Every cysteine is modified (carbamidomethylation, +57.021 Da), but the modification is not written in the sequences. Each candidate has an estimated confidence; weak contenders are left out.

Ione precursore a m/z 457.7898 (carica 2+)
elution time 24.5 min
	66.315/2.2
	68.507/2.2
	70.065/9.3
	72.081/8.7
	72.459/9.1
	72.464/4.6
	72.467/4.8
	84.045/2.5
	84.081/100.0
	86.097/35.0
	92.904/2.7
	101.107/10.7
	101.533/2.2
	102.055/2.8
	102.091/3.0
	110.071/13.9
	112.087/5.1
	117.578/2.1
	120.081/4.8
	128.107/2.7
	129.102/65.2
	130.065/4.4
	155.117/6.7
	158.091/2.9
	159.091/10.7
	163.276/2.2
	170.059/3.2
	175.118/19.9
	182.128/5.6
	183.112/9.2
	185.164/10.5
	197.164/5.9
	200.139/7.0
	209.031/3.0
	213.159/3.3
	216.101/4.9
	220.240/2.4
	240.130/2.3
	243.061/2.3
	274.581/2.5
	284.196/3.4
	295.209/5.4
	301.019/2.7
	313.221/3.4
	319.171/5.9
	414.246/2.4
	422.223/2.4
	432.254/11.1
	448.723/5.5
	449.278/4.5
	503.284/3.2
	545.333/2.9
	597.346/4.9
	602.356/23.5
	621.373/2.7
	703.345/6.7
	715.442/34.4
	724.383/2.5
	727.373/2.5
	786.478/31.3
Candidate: KALGLLGSR [near certain]
Modifications: none
Elemental formula: C40H75N13O11
Theoretical neutral mass: 913.5709 Da
Precursor mass error: -6.4 ppm
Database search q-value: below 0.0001
Protein's organism: Nitrospira moscoviensis
Labelled peaks:
mz,ion
84.081,imm K-NH3
86.097,imm L/I
101.107,a1
112.087,imm R-NH3
158.091,y1-NH3
175.118,y1
182.128,b2-H2O
183.112,b2-NH3
200.139,b2
284.196,internal-LGL
295.209,b3-H2O
313.221,b3
319.171,y3
414.246,y4-H2O
432.254,y4
449.278,parent-NH3 2+
545.333,y5
602.356,y6
715.442,y7
786.478,y8

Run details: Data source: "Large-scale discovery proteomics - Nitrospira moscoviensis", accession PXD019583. The biological source of the sample is Nitrospira moscoviensis. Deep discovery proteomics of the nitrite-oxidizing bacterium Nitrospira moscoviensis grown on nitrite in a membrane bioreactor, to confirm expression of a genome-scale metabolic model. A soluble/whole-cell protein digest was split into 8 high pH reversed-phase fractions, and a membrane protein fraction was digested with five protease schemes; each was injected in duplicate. Recorded for this sample: run type: fraction series; strain: M-1; genome: NZ_CP011801.1; material: cells; medium: NOB mineral salts medium with nitrite; setting: membrane bioreactor, steady state; extract: soluble protein fraction, high pH reversed-phase fractionated; fraction: high pH fraction 6. Protease used: trypsin. The instrument used was Q Exactive.